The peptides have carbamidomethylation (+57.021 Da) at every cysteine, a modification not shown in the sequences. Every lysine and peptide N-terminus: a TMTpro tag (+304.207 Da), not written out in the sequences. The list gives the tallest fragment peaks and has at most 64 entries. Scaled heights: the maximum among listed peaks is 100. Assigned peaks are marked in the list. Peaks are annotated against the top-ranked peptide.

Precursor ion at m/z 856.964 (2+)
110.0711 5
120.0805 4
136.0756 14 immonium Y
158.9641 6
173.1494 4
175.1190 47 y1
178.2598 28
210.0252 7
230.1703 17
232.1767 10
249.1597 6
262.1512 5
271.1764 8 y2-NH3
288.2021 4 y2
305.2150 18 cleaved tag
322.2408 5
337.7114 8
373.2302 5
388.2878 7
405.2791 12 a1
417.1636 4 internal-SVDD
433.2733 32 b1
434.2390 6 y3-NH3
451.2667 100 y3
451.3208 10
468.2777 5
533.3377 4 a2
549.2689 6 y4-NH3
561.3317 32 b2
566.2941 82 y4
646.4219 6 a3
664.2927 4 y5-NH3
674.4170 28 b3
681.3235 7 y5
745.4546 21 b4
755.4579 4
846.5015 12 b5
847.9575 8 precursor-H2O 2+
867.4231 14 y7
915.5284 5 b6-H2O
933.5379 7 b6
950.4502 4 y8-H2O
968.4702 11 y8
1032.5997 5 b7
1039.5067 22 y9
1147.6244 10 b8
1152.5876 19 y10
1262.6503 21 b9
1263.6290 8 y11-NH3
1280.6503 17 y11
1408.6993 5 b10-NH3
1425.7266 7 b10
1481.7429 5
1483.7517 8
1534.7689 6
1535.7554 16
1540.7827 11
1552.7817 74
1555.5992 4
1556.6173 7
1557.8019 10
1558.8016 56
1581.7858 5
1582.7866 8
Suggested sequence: QQLATSVDDYLR
Estimated probability: 99%
Modifications: only the fixed ones | Molecular formula: C68[13C]7H122N18[15N]2O25 | Explained intensity: 64% | Cleavages seen: 11 of 11 | From protein: Coiled-coil domain-containing protein 141 (Ccdc141, E9Q8Q6) | Protein's organism: Mus musculus

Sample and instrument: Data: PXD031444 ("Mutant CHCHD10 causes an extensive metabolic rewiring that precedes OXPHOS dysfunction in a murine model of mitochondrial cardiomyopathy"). The material is from Mus musculus. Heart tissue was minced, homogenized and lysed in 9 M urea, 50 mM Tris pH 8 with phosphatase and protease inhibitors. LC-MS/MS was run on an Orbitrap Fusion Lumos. Sample conditions: material: heart. Digestion: trypsin. These are HCD spectra acquired on Orbitrap Fusion Lumos.